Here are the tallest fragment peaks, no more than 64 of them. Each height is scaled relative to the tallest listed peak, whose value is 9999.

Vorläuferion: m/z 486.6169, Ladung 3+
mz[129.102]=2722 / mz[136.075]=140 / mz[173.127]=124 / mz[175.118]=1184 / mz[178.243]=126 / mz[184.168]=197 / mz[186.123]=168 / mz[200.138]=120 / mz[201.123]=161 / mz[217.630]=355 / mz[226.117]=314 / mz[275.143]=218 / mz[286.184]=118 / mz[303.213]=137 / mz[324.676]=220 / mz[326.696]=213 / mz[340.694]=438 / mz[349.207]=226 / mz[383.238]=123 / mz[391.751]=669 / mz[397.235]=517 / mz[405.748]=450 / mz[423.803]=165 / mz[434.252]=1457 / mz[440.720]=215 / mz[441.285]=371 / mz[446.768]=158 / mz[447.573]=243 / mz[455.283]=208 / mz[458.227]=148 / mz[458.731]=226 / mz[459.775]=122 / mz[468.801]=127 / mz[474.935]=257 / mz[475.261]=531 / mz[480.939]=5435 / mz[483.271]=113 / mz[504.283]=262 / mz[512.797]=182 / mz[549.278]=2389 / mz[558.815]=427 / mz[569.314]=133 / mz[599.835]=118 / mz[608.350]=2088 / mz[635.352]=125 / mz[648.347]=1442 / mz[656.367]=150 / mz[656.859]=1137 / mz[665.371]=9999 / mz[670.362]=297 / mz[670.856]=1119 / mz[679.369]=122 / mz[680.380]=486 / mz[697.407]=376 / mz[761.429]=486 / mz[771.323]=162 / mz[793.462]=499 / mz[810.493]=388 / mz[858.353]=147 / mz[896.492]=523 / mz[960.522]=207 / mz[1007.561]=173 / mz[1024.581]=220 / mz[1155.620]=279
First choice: KNVRAQLVDMKR
Probability correct: 0.99
Alternatives: none
Modified residues: none; Chemical formula: C61H112N22O17S; Calculated mass: 1456.8297 Da; Matched intensity: 77%; Backbone bonds with an ion: 10 of 11; From protein: Fibrinogen alpha chain (FGA, P02671); Protein positions: 157-168; Taxon: Homo sapiens; Observed mass: 1456.829 Da; Order not shown by the fragments: A5-Q6
Matched peaks:
665.371 y11++
480.939 precursor-NH3+++
549.278 y4
608.350 y10++
434.252 y3
648.347 y5
175.118 y1
656.859 y11-NH3++
397.235 b7-NH3++
793.462 b7-NH3
761.429 y6
680.380 b6-NH3
405.748 b7++
340.694 b6-NH3++
558.815 y9++
810.493 b7
697.407 b6
217.630 y3++
226.117 b2-NH3
1155.620 b10
504.283 b9-NH3++
349.207 b6++
324.676 y5++
1024.581 b9
275.143 y4++
455.283 b8++
960.522 y8
512.797 b9++
1007.561 b9-NH3
446.768 b8-NH3++
656.367 y11-H2O++
303.213 y2
569.314 b10-H2O++
599.835 y10-NH3++
286.184 y2-NH3

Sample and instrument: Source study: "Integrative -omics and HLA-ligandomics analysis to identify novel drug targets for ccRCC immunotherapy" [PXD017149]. Organism of origin: Homo sapiens. Conditions of this sample: material: tumor tissue; clinical group: clear cell renal cell carcinoma; extract: HLA class II peptides (Tü39 and L243 immunoprecipitation). The samples were not digested with a protease. MS2 spectra: HCD, acquired on LTQ Orbitrap.